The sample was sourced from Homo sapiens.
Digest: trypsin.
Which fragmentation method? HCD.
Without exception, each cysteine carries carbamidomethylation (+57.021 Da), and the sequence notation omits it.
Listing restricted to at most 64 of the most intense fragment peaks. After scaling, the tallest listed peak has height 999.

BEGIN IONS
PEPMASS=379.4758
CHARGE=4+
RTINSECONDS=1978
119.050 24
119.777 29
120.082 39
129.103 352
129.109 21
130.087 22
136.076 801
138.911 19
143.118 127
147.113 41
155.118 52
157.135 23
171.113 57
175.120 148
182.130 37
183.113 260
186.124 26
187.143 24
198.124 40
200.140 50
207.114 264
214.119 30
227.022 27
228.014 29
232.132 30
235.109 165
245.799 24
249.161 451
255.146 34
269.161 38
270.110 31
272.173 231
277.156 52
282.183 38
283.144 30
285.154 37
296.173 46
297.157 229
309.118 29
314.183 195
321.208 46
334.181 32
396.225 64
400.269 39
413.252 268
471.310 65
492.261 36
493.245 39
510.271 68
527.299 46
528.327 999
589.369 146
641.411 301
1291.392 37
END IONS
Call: KANVNLAYLGAKPR
Probability correct: 0.99
Theoretical neutral mass: 1513.8729 Da | Measured neutral mass: 1513.874 Da | Stretches of unproven order: K1-A2, L6-Y8
Fragment annotation: 136.076: immonium Y, 143.118: int. LG-CO, 171.113: int. LG, 175.120: y1, 182.130: b2-H2O, 183.113: b2-NH3, 186.124: int. NV-CO, 198.124: b4-H2O(2+), 200.140: b2, 207.114: int. AY-CO, 214.119: int. NV, 235.109: int. AY, 249.161: int. YL-CO, 255.146: y2-NH3, 272.173: y2, 277.156: int. YL, 285.154: int. ANV, 296.173: b3-H2O, 297.157: b3-NH3, 314.183: b3, 321.208: y6(2+), 396.225: b4-NH3, 400.269: y3, 413.252: b4, 471.310: y4, 510.271: b5-NH3, 527.299: b5, 528.327: y5, 641.411: y6